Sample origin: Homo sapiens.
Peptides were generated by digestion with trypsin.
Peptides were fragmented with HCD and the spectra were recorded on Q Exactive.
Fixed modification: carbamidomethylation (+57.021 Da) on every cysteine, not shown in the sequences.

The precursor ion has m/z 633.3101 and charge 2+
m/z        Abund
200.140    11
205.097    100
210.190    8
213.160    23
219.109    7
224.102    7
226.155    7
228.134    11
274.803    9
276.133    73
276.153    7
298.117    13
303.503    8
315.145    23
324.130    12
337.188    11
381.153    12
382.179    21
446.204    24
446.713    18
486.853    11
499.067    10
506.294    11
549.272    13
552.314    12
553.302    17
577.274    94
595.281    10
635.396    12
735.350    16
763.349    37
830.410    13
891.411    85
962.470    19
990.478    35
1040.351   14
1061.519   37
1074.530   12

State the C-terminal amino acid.
W = tryptophan.

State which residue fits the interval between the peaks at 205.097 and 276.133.
They sit 71.036 apart, and that matches alanine (A) (residue mass 71.037).

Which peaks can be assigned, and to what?
205.097 (y1 +W); 276.133 (y2 +A); 324.130 (b3 +GHE); 381.153 (b4 +G); 577.274 (b6 +PV); 763.349 (b7 +W); 382.179 (b7 2+); 891.411 (b8 +Q); 446.204 (b8 2+); 990.478 (b9 +V); 1061.519 (b10 +A); 200.140 (QV-CO internal); 228.134 (QV internal); 315.145 (WQ internal)

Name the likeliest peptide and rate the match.
1. GHEGPVWQVAW (near certain, 99%)

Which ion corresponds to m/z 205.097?
At m/z 205.097: y1, corresponding to the last residue (W), charge 1+.

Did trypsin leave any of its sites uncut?
Missed cleavages: none.